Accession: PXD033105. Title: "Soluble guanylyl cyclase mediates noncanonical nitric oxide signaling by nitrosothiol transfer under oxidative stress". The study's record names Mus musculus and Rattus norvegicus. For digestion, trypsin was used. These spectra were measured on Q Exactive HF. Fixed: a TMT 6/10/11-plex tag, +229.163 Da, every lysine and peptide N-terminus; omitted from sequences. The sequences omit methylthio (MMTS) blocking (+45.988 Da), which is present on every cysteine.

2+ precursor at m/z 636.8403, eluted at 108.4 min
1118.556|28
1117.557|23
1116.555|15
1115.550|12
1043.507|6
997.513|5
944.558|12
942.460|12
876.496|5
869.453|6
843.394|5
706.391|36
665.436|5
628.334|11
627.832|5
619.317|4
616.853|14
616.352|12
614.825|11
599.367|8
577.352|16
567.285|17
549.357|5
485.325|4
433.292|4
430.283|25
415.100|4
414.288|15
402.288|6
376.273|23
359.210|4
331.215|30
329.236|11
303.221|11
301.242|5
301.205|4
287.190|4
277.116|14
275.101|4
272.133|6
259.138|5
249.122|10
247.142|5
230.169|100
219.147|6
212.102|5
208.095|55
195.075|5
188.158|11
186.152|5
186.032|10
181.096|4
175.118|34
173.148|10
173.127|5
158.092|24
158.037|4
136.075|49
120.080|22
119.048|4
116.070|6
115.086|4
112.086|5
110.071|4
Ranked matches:
1. TVFEYQTR 99%
Modifications: only the fixed ones
Formula: C55[13C]4H90N13[15N]O17
Monoisotopic mass: 1271.6713 Da
Precursor mass error: -4.1 ppm
Bonds covered: 7 of 7
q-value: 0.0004
Measured neutral mass: 1271.666 Da
Residues whose order the peaks leave open: none
Peak assignments:
175.118  y1+
567.285  y4+
843.394  y6+
942.460  y7+
331.215  b1+
430.283  b2+
577.352  b3+
706.391  b4+
869.453  b5+
997.513  b6+
158.092  y1-NH3+
259.138  y2-NH3+
303.221  a1+
402.288  a2+
549.357  a3+
627.832  prec-H2O++
112.086  immonium R-NH3
120.080  immonium F
136.075  immonium Y
230.169  whole tag